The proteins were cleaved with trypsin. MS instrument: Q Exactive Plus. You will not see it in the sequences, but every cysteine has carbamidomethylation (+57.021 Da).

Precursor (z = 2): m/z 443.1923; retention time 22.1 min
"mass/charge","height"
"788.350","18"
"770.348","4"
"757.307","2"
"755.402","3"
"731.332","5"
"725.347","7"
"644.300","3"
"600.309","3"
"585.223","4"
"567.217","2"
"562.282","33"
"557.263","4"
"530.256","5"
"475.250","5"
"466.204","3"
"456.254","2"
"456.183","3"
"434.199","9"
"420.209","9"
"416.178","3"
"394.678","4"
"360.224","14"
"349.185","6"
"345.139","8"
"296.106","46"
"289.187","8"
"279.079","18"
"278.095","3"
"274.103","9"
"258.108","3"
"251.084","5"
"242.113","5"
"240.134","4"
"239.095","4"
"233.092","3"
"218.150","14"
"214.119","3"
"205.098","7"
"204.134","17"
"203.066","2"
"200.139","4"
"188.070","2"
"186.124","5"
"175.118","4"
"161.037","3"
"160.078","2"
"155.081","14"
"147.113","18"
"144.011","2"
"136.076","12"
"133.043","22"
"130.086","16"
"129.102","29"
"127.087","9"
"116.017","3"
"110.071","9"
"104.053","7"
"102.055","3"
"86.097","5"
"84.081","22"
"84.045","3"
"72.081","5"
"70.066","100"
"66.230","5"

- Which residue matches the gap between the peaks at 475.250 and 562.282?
  It works out to 87.032, which fits serine (S) (residue mass 87.032).

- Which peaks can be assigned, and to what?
  147.113  y1 +K
218.150  y2 +A
289.187  y3 +A
360.224  y4 +A
475.250  y5 +D
562.282  y6 +S
725.347  y7 +Y
129.102  y1-H2O
130.086  y1-NH3
200.139  y2-H2O
133.043  a1
296.106  a2
214.119  int AAA
258.108  int DAA
274.103  int SDA
345.139  int SDAA
84.081  immonium K-NH3
136.076  immonium Y

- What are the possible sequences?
  CYSDAAAK
ID confidence: firm, 99%

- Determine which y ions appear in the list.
  y1, y2, y3, y4, y5, y6 and y7.

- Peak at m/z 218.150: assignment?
  mz=218.150; ion=y2; description=the last 2 residues (AK), charge 1+